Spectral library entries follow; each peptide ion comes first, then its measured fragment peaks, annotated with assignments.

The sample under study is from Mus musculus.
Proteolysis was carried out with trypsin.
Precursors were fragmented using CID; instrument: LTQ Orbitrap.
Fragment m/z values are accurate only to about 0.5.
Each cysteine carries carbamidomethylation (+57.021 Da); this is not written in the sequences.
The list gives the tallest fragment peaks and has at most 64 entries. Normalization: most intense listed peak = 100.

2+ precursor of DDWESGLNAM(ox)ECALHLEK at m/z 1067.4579
526.3 12 y4
711.3 5
763.5 6
795.2 19
803.4 6 b7
804.6 5
849.7 5
850.9 7
859.9 7
870.6 10 y7
871.6 5 y7 iso1
899.3 5 b8-H2O
920.8 14
943.4 6
952.8 38 y16++
953.6 13
988.4 13 b9
999.6 12 y8
1000.6 7 y8 iso1
1006.1 6
1010.1 17 y17++
1011.0 7
1013.9 13
1015.5 8
1018.5 17
1019.6 7
1026.8 12
1027.8 21
1028.7 6
1030.7 7
1031.5 10
1032.6 22
1033.7 18
1035.7 100
1036.5 36
1041.4 6
1042.4 6
1044.4 7
1049.4 11
1050.4 42
1051.4 5
1052.5 12
1053.7 7
1083.7 7
1101.5 5
1144.3 5
1146.5 11 y9
1183.6 6
1197.2 7
1202.6 6
1217.6 15 y10
1218.6 11 y10 iso1
1267.5 14
1283.9 6
1331.6 20 y11
1332.6 13 y11 iso1
1348.9 13
1354.7 6
1356.7 6
1444.7 6 y12
1498.8 5
1502.7 7
1577.7 5
1589.8 6
Confidence: 90%

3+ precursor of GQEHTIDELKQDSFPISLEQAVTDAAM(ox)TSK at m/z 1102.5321
624.4 20 y6
739.5 22 y7
781.5 18 b7
839.7 73 y16++
840.5 78 y8
841.5 25 y8 iso1
842.6 16
910.6 21 b8
911.6 19
913.0 17
920.4 65 b16++
921.2 20
939.6 59 y9
940.7 33 y9 iso1
946.5 19
957.4 17
964.3 21
1010.8 47 y10
1011.9 25 y10 iso1
1020.9 42
1023.6 57 b9
1024.6 22 b9 iso1
1035.3 20
1042.0 16
1075.5 44
1079.2 21
1081.6 84
1084.9 85 b19++
1085.7 19
1091.2 19
1121.6 17 y11-NH3
1138.7 32 y11
1140.8 18
1143.3 20
1148.9 45 b20++
1175.4 22
1184.5 100 b21++
1185.4 32
1199.4 31
1233.9 85 b22++
1234.8 37
1263.7 17
1267.7 46 y12
1268.6 19 y12 iso1
1284.4 28 b23++
1320.9 20 y24++
1341.9 36 b24++
1342.9 30
1377.7 32
1378.5 17
1380.8 32 y13
1381.8 23 y13 iso1
1413.1 17 b26++
1414.0 20
1467.8 39 y14
1468.8 29 y14 iso1
1486.4 24 b27++
1487.3 18
1496.3 17 y27++
1580.9 19 y15
1628.8 36 b14
1629.8 46 b14 iso1
1677.9 26 y16
1678.9 37
Confidence: 99%

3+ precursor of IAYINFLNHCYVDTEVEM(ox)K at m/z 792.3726
522.3 11 y4
646.2 8
651.2 9 y5
659.9 10
660.6 8
666.9 7
691.6 18
692.5 6
698.2 7
699.2 7
702.4 12
705.5 14
714.2 13 y11++
719.1 92
720.3 11
721.2 7
725.3 14
726.2 7
731.4 34 y17+++
741.3 9
746.6 12
749.0 6
752.3 14 y6
755.0 23 b12++ or y18+++
756.1 8
760.2 7
764.9 7
766.7 7
771.3 20 y12++
771.9 9
774.3 15
775.3 17
777.4 6
781.7 9
783.1 17
812.7 10 b13++
818.8 8
827.7 14 y13++
863.3 12 b14++
867.5 47 y7
868.6 22 y7 iso1
871.2 6
893.8 6
900.9 7 y14++
901.8 14
908.2 8
918.5 6
927.8 9 b15++
933.8 7
955.1 10
958.2 51 y15++
959.1 22
966.6 18 y8
967.7 7 y8 iso1
977.7 6
995.6 6
1014.8 44 y16++
1015.6 10
1087.3 21
1096.3 100 y17++
1097.1 67
1131.8 17 y18++
1132.6 10
1174.9 7
Confidence: 99%

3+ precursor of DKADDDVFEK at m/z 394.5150
147.1 5 y1
175.2 5
185.2 14
201.1 4
212.3 7
213.2 35
249.2 5
260.3 4
261.6 8 y4++
262.3 4
276.3 7 y2
294.0 5
315.5 5
320.3 6
322.3 4
330.8 17 b6++
336.4 5
355.6 5
357.1 7
358.1 5
359.0 16
359.7 6
361.4 13
363.5 5
366.3 17
366.9 7
367.8 4
371.4 18 b7-H2O++
372.6 5
376.4 21
377.4 11
379.4 4
380.3 65 b7++
381.6 5
382.5 12
383.2 9
385.1 100
386.0 64
386.9 6
387.8 8
423.4 77 y3
424.3 9 y3 iso1
425.5 10
427.3 7
444.7 5
469.4 7
472.6 6
489.2 14
493.3 4
502.4 7
503.4 6
505.5 4
518.3 5
522.3 7 y4
523.5 4
529.3 5
540.4 8
560.3 6
574.4 12
586.4 9
587.4 11
616.5 6
660.3 32 b6
661.3 8 b6 iso1
Confidence: 98%